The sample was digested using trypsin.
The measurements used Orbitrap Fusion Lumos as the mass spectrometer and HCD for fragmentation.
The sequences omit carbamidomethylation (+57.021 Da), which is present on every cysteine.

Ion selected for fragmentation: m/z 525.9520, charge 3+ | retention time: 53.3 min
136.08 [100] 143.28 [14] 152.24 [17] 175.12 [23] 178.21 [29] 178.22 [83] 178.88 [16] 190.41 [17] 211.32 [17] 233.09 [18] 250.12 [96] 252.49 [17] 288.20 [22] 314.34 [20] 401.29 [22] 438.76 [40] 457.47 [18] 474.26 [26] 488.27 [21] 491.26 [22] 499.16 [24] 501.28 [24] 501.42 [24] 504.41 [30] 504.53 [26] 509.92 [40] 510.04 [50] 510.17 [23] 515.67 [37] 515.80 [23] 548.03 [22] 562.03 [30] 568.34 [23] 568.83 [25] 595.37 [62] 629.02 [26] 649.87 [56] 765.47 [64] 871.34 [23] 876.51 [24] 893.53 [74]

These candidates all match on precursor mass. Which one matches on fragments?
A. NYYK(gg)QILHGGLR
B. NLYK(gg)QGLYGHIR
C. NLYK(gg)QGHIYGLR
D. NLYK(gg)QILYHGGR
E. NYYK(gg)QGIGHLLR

E: NYYK(gg)QGIGHLLR. Matched b and y fragment ions: 6 for A, 2 for B, 2 for C, 1 for D and 8 for E.

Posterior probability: 99%
Labelled peaks: y1 at 175.12; y2 at 288.20; y3 at 401.29; y5 at 595.37; y7 at 765.47; y8 at 893.53; y9++ at 568.34; y10++ at 649.87; y8-NH3 at 876.51; y8-NH3++ at 438.76; a2 at 250.12; immonium Y at 136.08